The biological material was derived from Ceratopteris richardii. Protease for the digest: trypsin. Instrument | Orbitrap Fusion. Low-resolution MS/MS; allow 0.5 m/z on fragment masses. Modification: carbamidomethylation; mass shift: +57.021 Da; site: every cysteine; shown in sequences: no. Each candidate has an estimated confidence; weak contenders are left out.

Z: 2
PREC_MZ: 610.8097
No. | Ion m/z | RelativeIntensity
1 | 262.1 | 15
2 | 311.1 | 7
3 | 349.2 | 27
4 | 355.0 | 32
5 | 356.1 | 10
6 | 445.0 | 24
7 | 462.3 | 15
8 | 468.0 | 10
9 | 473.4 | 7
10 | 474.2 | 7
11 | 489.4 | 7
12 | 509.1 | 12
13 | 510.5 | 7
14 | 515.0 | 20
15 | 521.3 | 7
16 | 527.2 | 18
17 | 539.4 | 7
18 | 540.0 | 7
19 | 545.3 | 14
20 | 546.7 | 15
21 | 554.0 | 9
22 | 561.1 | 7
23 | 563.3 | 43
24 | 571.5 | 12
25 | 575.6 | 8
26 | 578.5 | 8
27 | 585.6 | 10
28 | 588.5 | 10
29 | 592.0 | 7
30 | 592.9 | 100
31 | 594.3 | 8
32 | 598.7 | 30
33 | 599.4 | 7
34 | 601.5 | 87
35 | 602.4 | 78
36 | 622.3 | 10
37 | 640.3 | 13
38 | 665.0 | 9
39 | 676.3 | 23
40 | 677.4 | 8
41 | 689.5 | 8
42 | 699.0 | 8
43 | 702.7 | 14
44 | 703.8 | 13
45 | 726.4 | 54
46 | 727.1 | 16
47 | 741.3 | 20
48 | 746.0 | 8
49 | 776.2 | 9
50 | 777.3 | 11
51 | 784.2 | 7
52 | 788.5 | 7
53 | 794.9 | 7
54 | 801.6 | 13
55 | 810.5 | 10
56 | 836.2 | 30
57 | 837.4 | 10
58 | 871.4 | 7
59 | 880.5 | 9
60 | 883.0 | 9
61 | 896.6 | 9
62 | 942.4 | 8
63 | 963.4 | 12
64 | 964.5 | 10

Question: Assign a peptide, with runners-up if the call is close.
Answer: EQADTLTLSSR, almost certain

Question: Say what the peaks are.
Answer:
- 262.1: y2+
- 349.2: y3+
- 462.3: y4+
- 563.3: y5+
- 676.3: y6+
- 777.3: y7+
- 963.4: y9+
- 311.1: b3-H2O+
- 527.2: b5-H2O+
- 640.3: b6-H2O+
- 741.3: b7-H2O+
- 942.4: b9-NH3+
- 545.3: b5+ or y5-H2O+
- 601.5: precursor-H2O++
- 677.4: y6+ iso1

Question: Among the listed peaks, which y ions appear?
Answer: y2, y3, y4, y5, y6, y7 and y9.

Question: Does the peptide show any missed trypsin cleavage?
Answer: The peptide contains none.

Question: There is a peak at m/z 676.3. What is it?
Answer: At m/z 676.3: y6+, corresponding to the last 6 residues (LTLSSR), charge 1+.